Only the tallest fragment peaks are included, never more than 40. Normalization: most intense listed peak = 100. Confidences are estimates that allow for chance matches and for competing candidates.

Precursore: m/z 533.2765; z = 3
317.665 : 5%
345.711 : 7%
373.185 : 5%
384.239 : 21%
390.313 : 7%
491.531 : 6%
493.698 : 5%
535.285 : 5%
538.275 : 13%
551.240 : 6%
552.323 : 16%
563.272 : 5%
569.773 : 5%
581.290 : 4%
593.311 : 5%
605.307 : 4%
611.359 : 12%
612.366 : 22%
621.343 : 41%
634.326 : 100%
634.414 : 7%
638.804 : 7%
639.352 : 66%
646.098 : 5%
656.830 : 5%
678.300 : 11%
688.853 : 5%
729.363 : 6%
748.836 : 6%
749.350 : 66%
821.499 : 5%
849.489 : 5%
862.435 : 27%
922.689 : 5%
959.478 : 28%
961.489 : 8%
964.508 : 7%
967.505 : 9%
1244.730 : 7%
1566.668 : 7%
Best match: RGGIPASPIDPFQSR (90%)
Chemical formula: C70H112N22O21
Monoisotopic mass: 1596.8372 Da
Share of listed intensity explained: 70%
Bond coverage: 6 of 14
Protein: E3 ubiquitin-protein ligase TRIM47 (TRIM47, Q96LD4)
Taxon: Homo sapiens
Measured neutral mass: 1596.808 Da
Assigned peaks: 634.33: y5; 749.35: y6; 639.35: b7; 621.34: b7-H2O; 959.48: y8; 862.44: y7; 384.24: b4; 552.32: b6; 611.36: a7; 964.51: b10; 373.19: y3-NH3; 317.67: y5^2; 849.49: b9; 535.29: b6-NH3; 581.29: int PASPID

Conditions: The material is from Homo sapiens. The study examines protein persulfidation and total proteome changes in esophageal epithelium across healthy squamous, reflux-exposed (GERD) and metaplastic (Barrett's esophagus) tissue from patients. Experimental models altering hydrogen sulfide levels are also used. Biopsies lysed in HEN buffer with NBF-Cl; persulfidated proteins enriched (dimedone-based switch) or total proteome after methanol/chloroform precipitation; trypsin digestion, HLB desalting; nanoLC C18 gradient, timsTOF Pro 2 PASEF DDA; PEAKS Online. Conditions of this sample: material: esophageal biopsy. Proteins were subjected to digestion with trypsin. Instrument: timsTOF Pro 2.